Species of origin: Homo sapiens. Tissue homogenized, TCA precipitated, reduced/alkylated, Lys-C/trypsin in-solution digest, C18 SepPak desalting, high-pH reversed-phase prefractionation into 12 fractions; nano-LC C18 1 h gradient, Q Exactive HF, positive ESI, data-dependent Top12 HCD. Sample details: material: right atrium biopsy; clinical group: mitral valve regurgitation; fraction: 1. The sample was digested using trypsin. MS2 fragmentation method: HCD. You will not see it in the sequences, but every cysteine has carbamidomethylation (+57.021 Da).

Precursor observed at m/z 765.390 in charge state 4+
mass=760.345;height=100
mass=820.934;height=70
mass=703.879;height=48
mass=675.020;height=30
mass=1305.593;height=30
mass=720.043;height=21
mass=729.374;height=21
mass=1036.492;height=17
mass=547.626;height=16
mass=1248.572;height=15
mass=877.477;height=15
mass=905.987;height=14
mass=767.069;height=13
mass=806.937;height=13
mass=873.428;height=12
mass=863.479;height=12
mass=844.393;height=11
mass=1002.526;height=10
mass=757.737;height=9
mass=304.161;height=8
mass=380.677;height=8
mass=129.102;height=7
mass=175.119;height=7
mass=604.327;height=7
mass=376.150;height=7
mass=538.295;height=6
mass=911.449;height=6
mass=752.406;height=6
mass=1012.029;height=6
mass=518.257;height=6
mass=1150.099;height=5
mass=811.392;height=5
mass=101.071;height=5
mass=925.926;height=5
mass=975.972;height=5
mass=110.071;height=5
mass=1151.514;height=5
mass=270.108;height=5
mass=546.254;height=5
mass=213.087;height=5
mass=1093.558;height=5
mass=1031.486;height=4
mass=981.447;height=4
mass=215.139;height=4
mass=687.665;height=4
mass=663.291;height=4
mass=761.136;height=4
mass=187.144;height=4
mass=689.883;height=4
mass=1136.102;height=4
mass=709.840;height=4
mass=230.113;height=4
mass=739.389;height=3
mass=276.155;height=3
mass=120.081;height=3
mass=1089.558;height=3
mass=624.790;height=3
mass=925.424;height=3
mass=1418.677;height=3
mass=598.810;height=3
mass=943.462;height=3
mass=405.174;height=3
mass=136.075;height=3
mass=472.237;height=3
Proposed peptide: FREPNAEVPRPIPHIGPDYIPTEEER, 99%
Intensity explained: 76%; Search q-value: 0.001; Taxon: Homo sapiens; Precursor neutral mass: 3057.531 Da; Peptide ends: one end was not made by the enzyme; Order not fixed by the main ion series: F1-E7, P9-R10, P11-I12, T22-E24
Annotated peaks: 110.071 is Imm-H, 120.081 is Imm-F, 136.075 is Imm-Y, 175.119 is y1, 213.087 is int PD, 270.108 is int GPD, 304.161 is y2, 376.150 is int PDY, 380.677 is y6(2+), 472.237 is b8(2+), 547.626 is b14(3+), 598.810 is b10(2+), 604.327 is b16(3+), 624.790 is y10(2+), 663.291 is y5, 675.020 is b18(3+), 703.879 is b12(2+), 709.840 is y12(2+), 729.374 is b19(3+), 752.406 is b13(2+), 760.345 is y6, 761.136 is prec-NH3(4+), 767.069 is b20(3+), 820.934 is b14(2+), 844.393 is b7, 873.428 is y7, 877.477 is b15(2+), 905.987 is b16(2+), 943.462 is b8, 1012.029 is b18(2+), 1036.492 is y8, 1093.558 is b19(2+), 1150.099 is b20(2+), 1151.514 is y9, 1248.572 is y10, 1305.593 is y11, 1418.677 is y12